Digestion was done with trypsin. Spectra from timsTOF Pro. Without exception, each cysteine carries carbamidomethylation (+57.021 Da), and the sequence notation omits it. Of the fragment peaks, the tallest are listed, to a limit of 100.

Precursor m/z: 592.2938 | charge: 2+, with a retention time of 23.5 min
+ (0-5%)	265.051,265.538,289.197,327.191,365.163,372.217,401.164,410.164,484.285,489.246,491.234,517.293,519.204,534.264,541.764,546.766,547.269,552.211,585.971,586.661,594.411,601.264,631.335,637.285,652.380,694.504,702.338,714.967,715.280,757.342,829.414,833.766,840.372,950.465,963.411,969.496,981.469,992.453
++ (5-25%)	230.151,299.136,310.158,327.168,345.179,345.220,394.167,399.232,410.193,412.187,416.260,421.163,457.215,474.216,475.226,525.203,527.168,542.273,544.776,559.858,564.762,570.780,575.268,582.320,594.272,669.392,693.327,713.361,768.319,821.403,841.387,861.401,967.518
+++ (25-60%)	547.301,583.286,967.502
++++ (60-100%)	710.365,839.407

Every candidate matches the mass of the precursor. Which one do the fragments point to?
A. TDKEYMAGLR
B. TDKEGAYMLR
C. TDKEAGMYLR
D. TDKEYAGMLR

A fits best. Matched b and y ions by option: 11 for A, 6 for B, 6 for C and 8 for D.

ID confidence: 0.99
Fragment assignments: 710.37 y6+, 839.41 y7+, 967.50 y8+, 583.29 precursor-H2O++, 547.30 y5+, 474.22 b4+, 327.17 b3-H2O+, 416.26 y4+, 693.33 y6-NH3+, 821.40 y7-H2O+, 399.23 y4-NH3+, 345.22 y3+, 345.18 b3+, 768.32 b6+, 992.45 b9-NH3+, 541.76 y9++, 637.29 b5+, 950.47 y8-NH3+